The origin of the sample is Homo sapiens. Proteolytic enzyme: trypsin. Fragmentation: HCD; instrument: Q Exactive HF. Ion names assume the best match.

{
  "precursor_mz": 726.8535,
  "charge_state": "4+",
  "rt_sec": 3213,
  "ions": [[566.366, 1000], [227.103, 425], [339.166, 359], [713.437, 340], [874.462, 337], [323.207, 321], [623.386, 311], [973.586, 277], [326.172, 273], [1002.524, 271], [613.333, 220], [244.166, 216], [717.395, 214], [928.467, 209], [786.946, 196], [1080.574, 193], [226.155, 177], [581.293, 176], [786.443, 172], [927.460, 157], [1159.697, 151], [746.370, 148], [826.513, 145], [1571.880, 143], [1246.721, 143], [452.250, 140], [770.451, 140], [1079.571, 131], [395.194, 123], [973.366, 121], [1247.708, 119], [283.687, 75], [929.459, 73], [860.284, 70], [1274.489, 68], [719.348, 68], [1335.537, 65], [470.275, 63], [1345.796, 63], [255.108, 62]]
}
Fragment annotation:
244.17  y2
566.37  y5
283.69  y5++
713.44  y6
826.51  y7
973.59  y8
1159.70  y10
1246.72  y11
1345.80  y12
1571.88  y14
786.44  y14++
860.28  b7
973.37  b8
226.16  y2-H2O
323.21  internal-PPK
326.17  internal-VPE
470.28  internal-FPPK
786.95  y14++ isotope
Top hit: D[-18.0106]C[+57.0215]GC[+57.0215]KPC[+57.0215]IC[+57.0215]TVPEVSSVFIFPPKPK
Confidence in the match: 35%
Could also be: something else, 65%